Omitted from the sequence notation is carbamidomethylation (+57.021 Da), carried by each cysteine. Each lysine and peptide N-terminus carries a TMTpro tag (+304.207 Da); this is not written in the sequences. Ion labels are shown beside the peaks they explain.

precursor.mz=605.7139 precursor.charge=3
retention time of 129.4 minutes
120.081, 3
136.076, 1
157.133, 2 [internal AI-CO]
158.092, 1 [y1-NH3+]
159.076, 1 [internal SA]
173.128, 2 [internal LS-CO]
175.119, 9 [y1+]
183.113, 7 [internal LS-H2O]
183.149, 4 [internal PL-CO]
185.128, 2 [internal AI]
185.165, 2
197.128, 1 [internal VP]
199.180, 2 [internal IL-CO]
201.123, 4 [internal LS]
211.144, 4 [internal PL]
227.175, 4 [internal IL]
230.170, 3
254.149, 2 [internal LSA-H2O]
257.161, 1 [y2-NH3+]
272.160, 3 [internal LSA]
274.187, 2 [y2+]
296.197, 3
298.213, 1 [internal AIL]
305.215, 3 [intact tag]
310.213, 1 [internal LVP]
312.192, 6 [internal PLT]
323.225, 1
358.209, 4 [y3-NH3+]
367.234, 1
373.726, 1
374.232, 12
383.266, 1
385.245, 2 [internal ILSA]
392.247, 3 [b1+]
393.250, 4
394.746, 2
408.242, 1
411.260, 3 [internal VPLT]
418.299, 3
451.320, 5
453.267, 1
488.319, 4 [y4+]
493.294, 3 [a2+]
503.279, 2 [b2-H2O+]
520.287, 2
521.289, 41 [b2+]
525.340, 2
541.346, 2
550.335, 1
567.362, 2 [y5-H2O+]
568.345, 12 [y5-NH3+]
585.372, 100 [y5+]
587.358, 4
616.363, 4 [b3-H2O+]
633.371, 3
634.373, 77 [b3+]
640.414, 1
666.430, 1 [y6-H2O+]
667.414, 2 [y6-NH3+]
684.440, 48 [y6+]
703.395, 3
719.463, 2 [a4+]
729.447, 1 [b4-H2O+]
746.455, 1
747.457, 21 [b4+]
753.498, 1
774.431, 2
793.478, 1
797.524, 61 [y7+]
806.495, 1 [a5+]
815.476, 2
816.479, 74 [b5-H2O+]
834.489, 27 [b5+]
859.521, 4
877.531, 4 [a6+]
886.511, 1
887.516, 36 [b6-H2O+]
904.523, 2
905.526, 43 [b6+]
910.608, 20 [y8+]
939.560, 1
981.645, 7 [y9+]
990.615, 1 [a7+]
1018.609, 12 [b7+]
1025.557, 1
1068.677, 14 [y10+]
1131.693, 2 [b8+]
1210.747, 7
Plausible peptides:
- SEILSAILVPLTVR (prob. 0.99)
Formula: C77[13C]7H148N18[15N]2O23 | Error: -0.2 ppm | Matched intensity: 89% | Backbone bonds with an ion: 12 of 13 | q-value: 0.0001 | Measured neutral mass: 1814.120 Da

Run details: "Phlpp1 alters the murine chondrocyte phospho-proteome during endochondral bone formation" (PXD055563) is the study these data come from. The specimen is from Mus musculus. The sample: material: chondrocytes; extract: total protein (unenriched); fraction: 07. The protease here was trypsin. Recorded on Orbitrap Fusion Lumos.